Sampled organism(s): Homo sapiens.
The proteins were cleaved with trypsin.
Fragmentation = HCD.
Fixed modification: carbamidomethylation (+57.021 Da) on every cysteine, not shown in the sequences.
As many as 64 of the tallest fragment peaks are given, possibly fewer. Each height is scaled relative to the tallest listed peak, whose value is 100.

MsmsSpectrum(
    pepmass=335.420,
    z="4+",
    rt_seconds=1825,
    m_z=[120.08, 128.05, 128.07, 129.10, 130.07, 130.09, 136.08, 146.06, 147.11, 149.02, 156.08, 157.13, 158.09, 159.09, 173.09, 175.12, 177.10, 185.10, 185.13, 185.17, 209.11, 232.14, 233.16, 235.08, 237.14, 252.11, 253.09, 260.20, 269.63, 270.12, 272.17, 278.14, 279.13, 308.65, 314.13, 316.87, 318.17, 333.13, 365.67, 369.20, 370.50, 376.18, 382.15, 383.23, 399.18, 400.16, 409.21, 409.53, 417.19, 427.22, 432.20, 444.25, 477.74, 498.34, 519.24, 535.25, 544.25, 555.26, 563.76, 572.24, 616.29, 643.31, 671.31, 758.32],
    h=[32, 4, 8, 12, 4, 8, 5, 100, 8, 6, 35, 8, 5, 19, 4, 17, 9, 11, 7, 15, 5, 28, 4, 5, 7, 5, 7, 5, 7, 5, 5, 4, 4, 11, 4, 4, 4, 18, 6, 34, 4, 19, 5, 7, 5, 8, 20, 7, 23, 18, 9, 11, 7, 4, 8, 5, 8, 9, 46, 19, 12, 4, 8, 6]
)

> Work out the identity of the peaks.
y1-NH3 at 158.09, imm(W) at 159.09, y1 at 175.12, y3++ at 185.10, a2 at 185.17, y2 at 232.14, y4-NH3++ at 269.63, y4++ at 278.14, y3 at 369.20, y9+++ at 376.18, y7++ at 477.74, y8++ at 535.25, y9++ at 563.76

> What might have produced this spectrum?
LVGDRNEWHGR, secure, 99%

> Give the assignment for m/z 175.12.
Peak at m/z 175.12, assigned y1: the last residue (R), charge 1+.

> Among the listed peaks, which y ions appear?
y1, y2, y3, y4, y7, y8 and y9.

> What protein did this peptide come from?
Golgin subfamily A member 2 (GOLGA2, Q08379), residues 892 to 902.

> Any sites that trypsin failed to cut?
No cut occurred after R5, so the count is 1.